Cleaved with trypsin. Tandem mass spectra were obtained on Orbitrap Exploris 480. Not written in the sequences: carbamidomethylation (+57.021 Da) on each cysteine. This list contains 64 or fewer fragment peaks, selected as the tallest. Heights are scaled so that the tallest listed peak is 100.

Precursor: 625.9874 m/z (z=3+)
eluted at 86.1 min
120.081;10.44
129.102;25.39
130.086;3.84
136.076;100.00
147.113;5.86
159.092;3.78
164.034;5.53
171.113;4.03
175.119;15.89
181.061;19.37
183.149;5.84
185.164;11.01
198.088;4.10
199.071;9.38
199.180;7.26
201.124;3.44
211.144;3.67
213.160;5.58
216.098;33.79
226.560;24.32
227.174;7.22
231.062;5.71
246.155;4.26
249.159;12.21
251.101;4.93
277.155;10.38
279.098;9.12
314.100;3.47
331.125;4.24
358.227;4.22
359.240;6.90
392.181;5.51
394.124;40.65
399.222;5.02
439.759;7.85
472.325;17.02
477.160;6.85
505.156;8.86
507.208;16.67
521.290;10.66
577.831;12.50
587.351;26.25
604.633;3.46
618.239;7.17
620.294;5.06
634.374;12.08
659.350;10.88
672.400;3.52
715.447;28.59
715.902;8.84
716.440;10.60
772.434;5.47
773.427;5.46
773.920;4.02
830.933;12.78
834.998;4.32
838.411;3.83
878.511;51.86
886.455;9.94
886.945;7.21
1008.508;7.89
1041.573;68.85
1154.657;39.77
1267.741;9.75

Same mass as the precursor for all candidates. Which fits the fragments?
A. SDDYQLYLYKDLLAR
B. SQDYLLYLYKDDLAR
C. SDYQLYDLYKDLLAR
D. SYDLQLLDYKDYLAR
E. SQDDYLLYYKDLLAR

Which one? E, SQDDYLLYYKDLLAR.

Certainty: 0.99
Fragment annotation: 136.076 [imm. Y], 175.119 [y1], 198.088 [b2-H2O], 199.071 [b2-NH3], 199.180 [int(LL-CO)], 216.098 [b2], 227.174 [int(LL)], 231.062 [int(DD)], 246.155 [y2], 249.159 [int(YL-CO)], 251.101 [int(DY-CO)], 277.155 [int(YL)], 279.098 [int(DY)], 314.100 [b3-NH3], 331.125 [b3], 358.227 [y6++], 359.240 [y3], 392.181 [int(DYL)], 394.124 [int(DDY)], 439.759 [y7++], 472.325 [y4], 507.208 [int(DDYL)], 521.290 [y8++], 577.831 [y9++], 587.351 [y5], 634.374 [y10++], 715.447 [y6], 715.902 [y11++], 830.933 [y13++], 878.511 [y7], 886.455 [y14-NH3++], 1041.573 [y8], 1154.657 [y9], 1267.741 [y10]